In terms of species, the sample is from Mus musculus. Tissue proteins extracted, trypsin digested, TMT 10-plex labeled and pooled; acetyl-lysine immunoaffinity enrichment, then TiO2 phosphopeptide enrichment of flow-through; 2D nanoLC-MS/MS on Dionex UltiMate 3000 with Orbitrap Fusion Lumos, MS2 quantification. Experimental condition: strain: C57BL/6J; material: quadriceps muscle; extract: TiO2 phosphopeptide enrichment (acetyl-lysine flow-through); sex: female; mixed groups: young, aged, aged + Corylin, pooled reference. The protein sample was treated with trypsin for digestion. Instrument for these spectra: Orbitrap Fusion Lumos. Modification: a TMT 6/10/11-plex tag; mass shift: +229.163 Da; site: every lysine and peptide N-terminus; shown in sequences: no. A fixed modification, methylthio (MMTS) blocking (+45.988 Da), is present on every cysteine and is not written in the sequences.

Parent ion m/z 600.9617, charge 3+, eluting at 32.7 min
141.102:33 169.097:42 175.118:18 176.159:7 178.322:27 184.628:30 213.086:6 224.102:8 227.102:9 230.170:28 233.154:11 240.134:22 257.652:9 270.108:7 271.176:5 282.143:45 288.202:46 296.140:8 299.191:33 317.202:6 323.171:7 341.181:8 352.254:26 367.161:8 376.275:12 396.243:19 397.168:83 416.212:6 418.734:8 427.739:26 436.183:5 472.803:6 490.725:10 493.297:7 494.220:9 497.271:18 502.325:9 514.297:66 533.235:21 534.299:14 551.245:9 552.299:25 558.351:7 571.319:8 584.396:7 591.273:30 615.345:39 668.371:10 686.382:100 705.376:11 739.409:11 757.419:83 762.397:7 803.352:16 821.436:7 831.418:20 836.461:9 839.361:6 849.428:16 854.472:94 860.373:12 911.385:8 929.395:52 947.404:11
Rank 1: S[+79.9663]PPPDGSPAATPEIR
Confidence: 0.99
Chemical formula: C72[13C]4H123N19[15N]O28P
Mass error: -1.4 ppm
Share of listed intensity explained: 72%
Bond coverage: 12 of 14
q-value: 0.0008
Organism: Mus musculus
Order not shown by the fragments: P4-D5, P12-E13
Ion assignments: {"int. PA-28": 141.10, "int. PA": 169.10, "y1": 175.12, "int. PD": 213.09, "int. PE": 227.10, "whole tag": 230.17, "int. PAA": 240.13, "y4^2": 257.65, "int. PDG": 270.11, "y2-17": 271.18, "y2": 288.20, "int. PAAT": 341.18, "int. PPDG": 367.16, "b2-98": 396.24, "b1": 397.17, "y8-18^2": 418.73, "y8^2": 427.74, "b3-98": 493.30, "b2": 494.22, "y4-17": 497.27, "y4": 514.30, "int. PPPDGS": 551.25, "b3": 591.27, "y5": 615.35, "y6-18": 668.37, "y6": 686.38, "b5-98": 705.38, "y7-18": 739.41, "y7": 757.42, "b6-98": 762.40, "b5": 803.35, "y8-18": 836.46, "b7-98": 849.43, "y8": 854.47, "b6": 860.37, "b7-18": 929.40, "b7": 947.40}